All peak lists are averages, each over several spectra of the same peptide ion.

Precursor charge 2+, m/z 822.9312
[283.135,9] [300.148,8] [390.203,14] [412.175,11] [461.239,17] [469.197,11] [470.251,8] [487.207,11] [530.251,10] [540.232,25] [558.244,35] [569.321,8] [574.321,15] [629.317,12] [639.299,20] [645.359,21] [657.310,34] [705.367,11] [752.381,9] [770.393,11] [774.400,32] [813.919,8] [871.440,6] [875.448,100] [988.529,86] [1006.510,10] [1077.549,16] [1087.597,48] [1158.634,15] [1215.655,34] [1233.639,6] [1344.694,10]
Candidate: GATAEGAVITEALASAGR
Confidence in the match: high, 99%
PTMs: none
Monoisotopic mass: 1643.8479 Da
Backbone bonds with an ion: 11 of 17
Stretches of unproven order: G1-A4, S15-R18
Interpreted peaks:
y4 390.203
y5 461.239
y6 574.321
y7 645.359
y8 774.400
y9 875.448
y10 988.529
y11 1087.597
y12 1158.634
y13 1215.655
y14 1344.694
b6 487.207
b7 558.244
b8 657.310
b9 770.393
b10 871.440
b4-18 283.135
b5-18 412.175
b6-18 469.197
b7-18 540.232
b8-18 639.299
b9-18 752.381
a7 530.251
a8 629.317
p-18(2+) 813.919

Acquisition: Material from Zea mays was analysed. The data were collected using CID fragmentation.